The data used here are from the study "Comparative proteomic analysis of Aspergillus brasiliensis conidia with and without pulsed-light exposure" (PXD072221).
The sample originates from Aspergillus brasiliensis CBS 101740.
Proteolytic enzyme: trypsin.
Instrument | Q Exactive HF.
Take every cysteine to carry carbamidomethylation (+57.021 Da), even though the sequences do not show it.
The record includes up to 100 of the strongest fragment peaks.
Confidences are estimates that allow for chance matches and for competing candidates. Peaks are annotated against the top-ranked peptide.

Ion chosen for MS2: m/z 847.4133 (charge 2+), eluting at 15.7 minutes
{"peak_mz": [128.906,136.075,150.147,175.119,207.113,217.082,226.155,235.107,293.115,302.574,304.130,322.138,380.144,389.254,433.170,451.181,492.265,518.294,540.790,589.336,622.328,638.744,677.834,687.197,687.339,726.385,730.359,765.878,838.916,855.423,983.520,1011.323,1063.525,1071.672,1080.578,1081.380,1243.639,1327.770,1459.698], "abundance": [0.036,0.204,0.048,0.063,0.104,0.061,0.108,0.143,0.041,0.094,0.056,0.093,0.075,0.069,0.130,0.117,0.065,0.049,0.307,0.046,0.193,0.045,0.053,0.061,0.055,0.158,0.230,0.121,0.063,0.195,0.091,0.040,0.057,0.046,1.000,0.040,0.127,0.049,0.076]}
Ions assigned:
  175.119 y1 +R
  389.254 y3 +LT
  518.294 y4 +E
  589.336 y5 +A
  726.385 y6 +H
  855.423 y7 +E
  983.520 y8 +K
  492.265 y8^2+
  1080.578 y9 +P
  540.790 y9^2+
  1243.639 y10 +Y
  622.328 y10^2+
  1459.698 y12 +SE
  730.359 y12^2+
  765.878 y13^2+ +A
  235.107 b2 +YA
  322.138 b3 +S
  451.181 b4 +E
  677.834 y11-18^2+
  304.130 b3-18
  433.170 b4-18
  207.113 a2
  217.082 int. SE
  226.155 int. PK
  380.144 int. SEY
  136.075 Y immonium
Candidate sequences:
  YASEYPKEHAELTR (secure)
Molecular formula: C75H112N20O25
Calculated mass: 1692.8107 Da
Mass error: +0.8 ppm
Cleavages seen: 12 of 13
Protein match: Transketolase (ASPBRDRAFT_194499, A0A1L9UPI5)
Location: 319-332
Organism: Aspergillus brasiliensis
Precursor neutral mass: 1692.812 Da
Residues the ladder does not order: L12-T13